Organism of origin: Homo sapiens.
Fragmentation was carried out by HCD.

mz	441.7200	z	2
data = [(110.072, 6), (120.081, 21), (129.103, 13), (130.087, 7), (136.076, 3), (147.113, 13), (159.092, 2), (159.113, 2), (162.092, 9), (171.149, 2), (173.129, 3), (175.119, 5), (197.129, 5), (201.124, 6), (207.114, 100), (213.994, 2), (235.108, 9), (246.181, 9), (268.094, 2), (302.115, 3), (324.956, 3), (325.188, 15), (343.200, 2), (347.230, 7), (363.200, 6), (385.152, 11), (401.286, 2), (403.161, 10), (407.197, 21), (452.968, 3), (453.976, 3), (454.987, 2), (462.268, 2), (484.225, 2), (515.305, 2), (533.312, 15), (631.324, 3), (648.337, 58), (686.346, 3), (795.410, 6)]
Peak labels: y1 +K 147.113, y2 +V 246.181, y3 +T 347.230, y4 +W 533.312, y5 +D 648.337, y6 +F 795.410, b2 +SF 235.108, y1-18 129.103, y1-17 130.087, y4-18 515.305, a2 207.114, TV-28 internal 173.129, TV internal 201.124, DW internal 302.115, DWT-18 internal 385.152, DWT internal 403.161, imm. F 120.081, imm. W 159.092
ID: SFDWTVK, probability 90%
Chemical formula: C42H59N9O12 | Precursor mass error: -3.3 ppm | Bonds covered: 6 of 6 | Order taken from the database: none